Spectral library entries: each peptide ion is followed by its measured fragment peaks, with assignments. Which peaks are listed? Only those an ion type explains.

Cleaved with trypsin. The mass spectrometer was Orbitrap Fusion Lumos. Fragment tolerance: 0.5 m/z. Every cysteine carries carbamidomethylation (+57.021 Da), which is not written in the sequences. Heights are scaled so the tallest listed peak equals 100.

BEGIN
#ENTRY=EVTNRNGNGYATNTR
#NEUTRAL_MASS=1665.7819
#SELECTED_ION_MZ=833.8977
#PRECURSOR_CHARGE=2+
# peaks
175.17: 3 y1
201.17: 2 a2
373.35: 2 y3-NH3
491.32: 4 y4
562.36: 5 y5
600.39: 5 b5
612.45: 3 y11^2+
669.44: 2 y12^2+
686.40: 2 a6
714.51: 4 b6
725.39: 6 y6
769.72: 22 y14^2+
782.55: 7 y7
825.28: 100 precursor-H2O^2+
885.49: 4 b8
896.48: 3 y8
942.54: 3 b9
953.53: 11 y9
1050.55: 4 y10-NH3
1067.54: 19 y10
1077.58: 4 a10
1087.59: 2 b10-H2O
1105.62: 7 b10
1148.60: 5 a11
1159.63: 3 b11-NH3
1176.66: 8 b11
1206.61: 5 y11-NH3
1249.68: 3 a12
1259.64: 3 b12-H2O
1277.68: 6 b12
1320.74: 6 y12-NH3
1373.73: 2 b13-H2O
1391.75: 6 b13
1421.79: 8 y13-NH3
1464.73: 6 a14
1492.81: 7 b14
END
Confidence in the match: 99%

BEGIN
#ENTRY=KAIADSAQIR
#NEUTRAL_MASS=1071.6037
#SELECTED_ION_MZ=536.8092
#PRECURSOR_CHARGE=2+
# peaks
175.19: 4 y1
183.15: 3 b2-NH3
200.27: 5 b2
285.34: 3 a3
296.28: 4 b3-NH3
313.22: 10 b3
384.27: 5 b4
470.37: 3 y4-NH3
482.36: 7 b5-NH3
528.13: 36 precursor-H2O^2+
574.39: 24 y5
689.38: 41 y6
760.45: 84 y7
785.48: 3 b8
873.54: 87 y8
944.58: 100 y9
END
Confidence in the match: 99%

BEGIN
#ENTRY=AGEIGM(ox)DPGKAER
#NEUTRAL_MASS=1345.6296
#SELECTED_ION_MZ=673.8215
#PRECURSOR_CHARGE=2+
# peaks
258.10: 21 b3
375.27: 7 y3
503.46: 11 y4
545.44: 34 y10^2+
560.46: 8 y5
609.81: 11 y11^2+
657.40: 100 y6
664.69: 36 precursor-H2O^2+
690.35: 13 b7
772.51: 13 y7
919.50: 11 y8
976.51: 51 y9
1025.59: 8 b11-H2O
1089.62: 11 y10
END
Confidence in the match: 99%

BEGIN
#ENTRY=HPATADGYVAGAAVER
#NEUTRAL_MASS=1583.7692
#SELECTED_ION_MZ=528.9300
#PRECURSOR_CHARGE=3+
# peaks
175.15: 6 y1
235.30: 5 b2
403.37: 12 y3
407.39: 10 b8^2+ or b4
474.33: 19 y4
478.42: 4 b5
492.51: 6 b10^2+
511.73: 13 b11-H2O^2+
520.91: 13 b11^2+
545.35: 14 y5
575.41: 14 b6-H2O
593.38: 4 b6
602.43: 80 y6
632.37: 10 b7-H2O or b14-H2O^2+
650.33: 37 b7
656.49: 5 y7-NH3
673.44: 95 y7
772.44: 13 y8
795.38: 22 b8-H2O
813.42: 100 b8
894.48: 9 b9-H2O
912.45: 29 b9
1040.56: 5 b11
END
Confidence in the match: 99%

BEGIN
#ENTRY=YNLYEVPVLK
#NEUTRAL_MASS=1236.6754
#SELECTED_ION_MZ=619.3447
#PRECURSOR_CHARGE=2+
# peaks
250.18: 9 a2
260.24: 10 y2
261.17: 15 b2-NH3
278.14: 64 b2
374.29: 5 b3-NH3
391.22: 19 b3
392.16: 3 b3 isotope
438.39: 2 y4-H2O
456.39: 76 y4
526.36: 3 a4
555.43: 28 y5
556.33: 3 y5 isotope
666.52: 11 y6-H2O
684.47: 55 y6
765.45: 3 b6-NH3
847.54: 100 y7
848.61: 6 y7 isotope
960.60: 76 y8
1057.71: 5 y9-NH3
1074.64: 19 y9
END
Confidence in the match: 99%

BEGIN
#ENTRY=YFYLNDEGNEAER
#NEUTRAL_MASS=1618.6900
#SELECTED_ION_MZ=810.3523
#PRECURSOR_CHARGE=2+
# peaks
175.10: 3 y1
283.17: 36 a2
304.21: 2 y2
311.15: 36 b2
375.18: 17 y3
474.23: 15 b3
504.29: 3 y4
559.40: 3 a4
618.37: 3 y5
675.29: 26 y6
786.36: 7 y7-H2O
804.41: 32 y7
902.33: 3 y8-NH3
919.42: 34 y8
1016.54: 17 y9-NH3
1033.49: 100 y9
1129.63: 7 y10-NH3
1146.57: 72 y10
1291.63: 6 y11-H2O
1309.68: 71 y11
1456.69: 7 y12
END
Confidence in the match: 99%